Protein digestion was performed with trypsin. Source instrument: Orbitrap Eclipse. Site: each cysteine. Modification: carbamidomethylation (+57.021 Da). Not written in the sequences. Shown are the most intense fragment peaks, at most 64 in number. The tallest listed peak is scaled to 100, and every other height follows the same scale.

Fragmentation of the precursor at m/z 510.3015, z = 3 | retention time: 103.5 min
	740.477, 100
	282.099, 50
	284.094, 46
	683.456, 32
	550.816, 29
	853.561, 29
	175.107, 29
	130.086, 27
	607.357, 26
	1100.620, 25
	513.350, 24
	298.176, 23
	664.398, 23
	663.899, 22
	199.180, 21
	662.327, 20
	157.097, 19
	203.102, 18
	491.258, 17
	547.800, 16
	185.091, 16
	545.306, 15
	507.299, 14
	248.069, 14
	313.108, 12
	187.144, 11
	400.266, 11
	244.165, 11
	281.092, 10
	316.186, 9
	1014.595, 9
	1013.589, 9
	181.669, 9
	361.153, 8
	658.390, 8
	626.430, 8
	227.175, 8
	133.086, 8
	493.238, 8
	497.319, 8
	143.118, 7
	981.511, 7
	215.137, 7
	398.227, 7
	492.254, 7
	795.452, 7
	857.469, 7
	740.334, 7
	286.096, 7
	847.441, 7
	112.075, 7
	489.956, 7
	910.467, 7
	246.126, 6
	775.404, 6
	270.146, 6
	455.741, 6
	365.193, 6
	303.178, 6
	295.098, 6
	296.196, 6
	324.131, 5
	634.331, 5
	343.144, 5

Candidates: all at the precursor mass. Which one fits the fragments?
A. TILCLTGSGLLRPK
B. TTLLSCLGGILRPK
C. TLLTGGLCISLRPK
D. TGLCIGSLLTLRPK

Option: B; peptide: TTLLSCLGGILRPK. Matched b and y ions: 6 for A, 15 for B, 6 for C and 3 for D.

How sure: almost certain
Annotated peaks:
130.09  y1-NH3
175.11  a2
185.09  b2-H2O
187.14  int TL-CO
199.18  int LL-CO
203.10  b2
215.14  int TL
227.18  int LL
244.17  y2
248.07  int SC
298.18  b3-H2O
316.19  b3
343.14  int LSC-H2O
361.15  int LSC
400.27  y3
507.30  y9²⁺
513.35  y4
550.82  y10²⁺
607.36  y11²⁺
626.43  y5
663.90  y12²⁺
664.40  y12²⁺ iso1
683.46  y6
740.48  y7
853.56  y8
1013.59  y9
1014.60  y9 iso1
1100.62  y10